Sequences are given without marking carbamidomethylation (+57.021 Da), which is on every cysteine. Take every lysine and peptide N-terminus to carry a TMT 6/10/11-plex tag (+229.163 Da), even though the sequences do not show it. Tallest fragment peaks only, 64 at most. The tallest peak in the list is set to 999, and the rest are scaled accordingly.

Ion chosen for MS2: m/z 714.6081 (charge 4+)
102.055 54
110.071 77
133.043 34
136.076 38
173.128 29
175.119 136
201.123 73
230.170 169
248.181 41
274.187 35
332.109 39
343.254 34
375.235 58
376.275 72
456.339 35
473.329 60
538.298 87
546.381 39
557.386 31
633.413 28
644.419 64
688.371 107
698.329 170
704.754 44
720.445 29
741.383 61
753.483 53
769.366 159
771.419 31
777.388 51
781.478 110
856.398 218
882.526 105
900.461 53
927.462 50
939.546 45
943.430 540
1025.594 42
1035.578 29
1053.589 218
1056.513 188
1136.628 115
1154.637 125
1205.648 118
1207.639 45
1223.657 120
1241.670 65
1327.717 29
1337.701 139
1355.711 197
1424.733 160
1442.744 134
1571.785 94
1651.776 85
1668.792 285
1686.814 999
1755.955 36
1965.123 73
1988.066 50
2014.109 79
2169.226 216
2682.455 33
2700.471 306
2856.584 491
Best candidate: LLTSHTGNTSNSEDILSSACYTVR (prob. 0.99)
PTMs: only the fixed ones
Formula: C116[13C]4H196N33[15N]O44S
Theoretical neutral mass: 2854.3970 Da
Share of listed intensity explained: 71%
Backbone bonds with an ion: 23 of 23
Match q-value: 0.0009
Source protein: Plakophilin-1 (PKP1, Q13835)
Position in protein: 643-666
Species: Homo sapiens
Precursor neutral mass: 2854.403 Da
What each peak is:
mz,ion
102.055,immonium E
110.071,immonium H
133.043,immonium C(cam)
136.076,immonium Y
173.128,LS-CO internal
175.119,y1
201.123,LS internal
230.170,whole tag
274.187,y2
332.109,SED internal
343.254,b1
375.235,y3
456.339,b2
538.298,y4
557.386,b3
644.419,b4
698.329,y5
753.483,a5
769.366,y6
777.388,b13-H2O²⁺
781.478,b5
856.398,y7
882.526,b6
939.546,b7
943.430,y8
1025.594,a8
1035.578,b8-H2O
1053.589,b8
1056.513,y9
1136.628,b9-H2O
1154.637,b9
1223.657,b10-H2O
1241.670,b10
1327.717,a11
1337.701,b11-H2O
1355.711,b11
1424.733,b12-H2O
1442.744,b12
1571.785,b13
1668.792,b14-H2O
1686.814,b14

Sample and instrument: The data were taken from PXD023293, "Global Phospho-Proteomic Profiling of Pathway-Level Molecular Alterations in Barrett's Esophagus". The specimen is from Homo sapiens. The sample: material: esophageal biopsy; multiplexed: Barrett's esophagus, paired adjacent normal and non-Barrett's control biopsies. For digestion, trypsin was used. Data were collected on Q Exactive HF-X. Fragment peaks have been charge-reduced to 1+ wherever their charge could be determined.